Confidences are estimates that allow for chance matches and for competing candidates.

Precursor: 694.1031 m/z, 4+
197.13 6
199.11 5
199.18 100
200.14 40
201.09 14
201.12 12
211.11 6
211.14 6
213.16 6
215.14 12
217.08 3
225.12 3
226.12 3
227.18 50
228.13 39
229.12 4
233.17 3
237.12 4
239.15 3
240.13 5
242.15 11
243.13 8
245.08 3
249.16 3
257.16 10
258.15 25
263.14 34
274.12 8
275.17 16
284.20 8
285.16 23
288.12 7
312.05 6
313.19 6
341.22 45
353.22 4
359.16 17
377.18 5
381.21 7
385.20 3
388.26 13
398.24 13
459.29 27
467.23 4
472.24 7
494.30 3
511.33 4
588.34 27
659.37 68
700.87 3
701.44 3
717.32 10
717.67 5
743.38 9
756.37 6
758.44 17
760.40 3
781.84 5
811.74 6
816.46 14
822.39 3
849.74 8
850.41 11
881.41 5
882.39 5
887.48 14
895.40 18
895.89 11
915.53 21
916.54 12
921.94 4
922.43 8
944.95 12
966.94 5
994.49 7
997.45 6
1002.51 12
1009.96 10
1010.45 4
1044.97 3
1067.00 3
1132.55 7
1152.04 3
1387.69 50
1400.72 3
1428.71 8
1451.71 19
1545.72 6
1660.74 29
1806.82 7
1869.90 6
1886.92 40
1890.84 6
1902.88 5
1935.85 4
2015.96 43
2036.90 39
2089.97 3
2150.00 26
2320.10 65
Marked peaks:
275.17,y(2)
388.26,y(3)
459.29,y(4)
588.34,y(5)
659.37,y(6)
758.44,y(7)
887.48,y(8)
1002.51,y(9)
1806.82,y(16)
1935.85,y(17)
2036.90,y(18)
2150.00,y(19)
2320.10,y(21)
811.74,y(22)+++
849.74,y(23)+++
227.18,b(2)
341.22,b(3)
511.33,b(5)
1886.92,b(17)
2015.96,b(18)
257.16,y(2)-H2O
258.15,y(2)-NH3
895.40,y(16)-NH3++
1009.96,y(18)-H2O++
1010.45,y(18)-NH3++
1067.00,y(19)-NH3++
1152.04,y(21)-NH3++
494.30,b(5)-NH3
1869.90,b(17)-NH3
199.18,a(2)
197.13,int IT-H2O
200.14,int LN-CO
201.09,int AE
201.12,int EV-CO
211.11,int EV-H2O
215.14,int IT
217.08,int ES
228.13,int LN
229.12,int EV
242.15,int LQ
245.08,int DE
284.20,int LGL
285.16,int NLG
313.19,int ALQ
398.24,int LNLG
Top hit: LLNLGLITESQAHTLEDEVAEALQK + a calcium ion in place of two protons (+37.947 Da) (site open) (0.90)
From protein: Secretogranin-3 (Scg3, P47867); Neutral mass: 2772.383 Da

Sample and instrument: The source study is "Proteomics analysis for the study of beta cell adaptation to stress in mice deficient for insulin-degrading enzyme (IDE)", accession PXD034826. The analysed material came from Mus musculus. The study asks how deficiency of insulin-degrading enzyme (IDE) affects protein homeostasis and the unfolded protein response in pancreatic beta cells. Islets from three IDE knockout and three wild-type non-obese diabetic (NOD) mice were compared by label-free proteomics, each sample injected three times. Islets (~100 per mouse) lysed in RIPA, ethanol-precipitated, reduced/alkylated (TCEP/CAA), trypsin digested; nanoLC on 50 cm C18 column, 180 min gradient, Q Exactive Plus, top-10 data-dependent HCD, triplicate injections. Experimental condition: strain: NOD; material: pancreatic islets. The digest was prepared with trypsin. Peaks come from MaxQuant's processed lists, in which most multiply charged fragments are given as 1+.